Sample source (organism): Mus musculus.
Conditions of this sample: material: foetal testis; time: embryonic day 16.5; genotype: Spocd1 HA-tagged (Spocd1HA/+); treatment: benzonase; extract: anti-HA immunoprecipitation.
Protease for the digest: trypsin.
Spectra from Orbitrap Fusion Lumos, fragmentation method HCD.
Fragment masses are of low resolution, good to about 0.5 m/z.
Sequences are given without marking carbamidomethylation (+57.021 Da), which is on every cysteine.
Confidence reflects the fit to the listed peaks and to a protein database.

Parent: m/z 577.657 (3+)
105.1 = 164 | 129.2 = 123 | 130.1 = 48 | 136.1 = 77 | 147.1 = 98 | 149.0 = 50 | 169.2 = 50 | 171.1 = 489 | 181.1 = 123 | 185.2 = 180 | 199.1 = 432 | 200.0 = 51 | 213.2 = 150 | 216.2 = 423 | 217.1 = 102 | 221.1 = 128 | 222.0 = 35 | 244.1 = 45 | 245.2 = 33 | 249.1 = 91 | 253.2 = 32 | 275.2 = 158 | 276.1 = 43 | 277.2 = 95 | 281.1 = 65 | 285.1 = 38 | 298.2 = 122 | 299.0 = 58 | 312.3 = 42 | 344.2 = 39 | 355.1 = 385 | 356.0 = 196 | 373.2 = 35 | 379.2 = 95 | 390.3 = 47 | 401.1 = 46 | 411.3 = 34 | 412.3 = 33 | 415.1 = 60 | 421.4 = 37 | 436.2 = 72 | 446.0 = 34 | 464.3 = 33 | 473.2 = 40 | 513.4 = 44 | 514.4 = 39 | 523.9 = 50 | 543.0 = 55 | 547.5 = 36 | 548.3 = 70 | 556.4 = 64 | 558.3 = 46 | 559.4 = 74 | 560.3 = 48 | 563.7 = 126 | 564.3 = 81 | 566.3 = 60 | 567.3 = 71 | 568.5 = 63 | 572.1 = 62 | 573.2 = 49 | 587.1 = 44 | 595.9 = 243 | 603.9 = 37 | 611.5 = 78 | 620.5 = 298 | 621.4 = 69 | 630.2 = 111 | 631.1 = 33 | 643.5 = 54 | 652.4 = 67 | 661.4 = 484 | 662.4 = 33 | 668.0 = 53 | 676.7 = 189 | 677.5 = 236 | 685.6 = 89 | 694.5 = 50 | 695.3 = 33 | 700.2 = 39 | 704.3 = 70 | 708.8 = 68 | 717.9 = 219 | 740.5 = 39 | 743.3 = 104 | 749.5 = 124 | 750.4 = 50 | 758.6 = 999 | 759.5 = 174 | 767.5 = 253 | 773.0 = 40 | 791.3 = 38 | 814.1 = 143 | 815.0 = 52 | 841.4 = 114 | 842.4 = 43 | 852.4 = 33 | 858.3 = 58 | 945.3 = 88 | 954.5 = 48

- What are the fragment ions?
  147.1 [y1+], 275.2 [y2+], 390.3 [y3+], 704.3 [y5+], 841.4 [y6+], 954.5 [y7+], 563.7 [y9++], 620.5 [y10++], 676.7 [y11++], 758.6 [y12++], 216.2 [b2+], 379.2 [b3+], 199.1 [b2-NH3+], 136.1 [Y immonium], 842.4 [y6+ M+1]

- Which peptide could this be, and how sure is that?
  SQYLLTAIHKWDKK - 99%

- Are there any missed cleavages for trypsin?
  2 found, after K10 and K13.

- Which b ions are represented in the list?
  b2 and b3.

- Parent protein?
  Secreted frizzled-related protein 1 (Sfrp1, Q8C4U3), residues 277 to 290.

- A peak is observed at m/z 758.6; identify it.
  The ion observed at m/z 758.6 is y12++. It represents the last 12 residues (YLLTAIHKWDKK), charge 2+.